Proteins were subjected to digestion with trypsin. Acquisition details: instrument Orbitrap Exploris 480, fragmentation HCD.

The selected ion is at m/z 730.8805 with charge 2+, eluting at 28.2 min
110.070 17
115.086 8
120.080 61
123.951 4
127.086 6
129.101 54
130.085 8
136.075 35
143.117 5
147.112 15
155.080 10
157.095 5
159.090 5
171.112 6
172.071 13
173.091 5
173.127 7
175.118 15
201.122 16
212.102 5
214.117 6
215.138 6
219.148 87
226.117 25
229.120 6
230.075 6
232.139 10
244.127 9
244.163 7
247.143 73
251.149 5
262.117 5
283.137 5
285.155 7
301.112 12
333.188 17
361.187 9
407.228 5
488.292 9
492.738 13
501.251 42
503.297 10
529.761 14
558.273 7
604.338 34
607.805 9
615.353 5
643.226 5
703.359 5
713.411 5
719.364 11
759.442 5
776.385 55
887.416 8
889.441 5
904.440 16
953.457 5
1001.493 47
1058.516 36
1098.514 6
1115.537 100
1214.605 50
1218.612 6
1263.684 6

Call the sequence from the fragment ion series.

The precursor has m/z 730.8805 and charge 2+, which gives a neutral mass of 1459.746 Da.

Here is the y series, read from the C-terminus and starting from water plus a proton (19.018):
y1 175.118: +156.100 = R
y2 232.139: +57.021 = G
y3 333.188: +101.049 = T
y? 604.338: +271.150 = an unassigned stretch
y? 719.364: +115.026 = D
y? 776.385: +57.021 = G
y? 904.440: +128.055 = Q
y? 1001.493: +97.053 = P
y? 1058.516: +57.023 = G
y? 1115.537: +57.021 = G
y? 1214.605: +99.068 = V
From: last y ion; to: whole peptide (MH+); difference: 246.15 = a gap consistent with F + V

Together the steps give [gap 246.15]VGGPQGD[gap 271.150]TGR, with each open stretch written as its mass.

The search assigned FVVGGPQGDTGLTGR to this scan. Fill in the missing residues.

246.15 = FV (calculated 246.137)
271.150 = TGL (calculated 271.153)
Total: 1459.742 Da calculated, 1459.746 Da from the precursor.

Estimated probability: 0.99
Annotation: 1115.537 -> y12, 219.148 -> a2, 247.143 -> b2, 120.080 -> imm. F, 776.385 -> y8, 129.101 -> internal VG-CO, 1214.605 -> y13, 1001.493 -> y10, 501.251 -> y10^2, 1058.516 -> y11, 604.338 -> y6, 226.117 -> internal PQ, 333.188 -> y3, 904.440 -> y9, 175.118 -> y1, 529.761 -> y11^2, 492.738 -> y10-NH3^2, 301.112 -> internal QGD, 719.364 -> y7, 155.080 -> internal GP, 232.139 -> y2, 607.805 -> y13^2, 887.416 -> y9-NH3, 558.273 -> y12^2, 171.112 -> internal GL, 127.086 -> internal GP-CO, 1098.514 -> y12-NH3, 214.117 -> internal VGG, 215.138 -> internal LT, 143.117 -> internal GL-CO, 283.137 -> internal GPQ, 157.095 -> internal VG, 212.102 -> internal GGP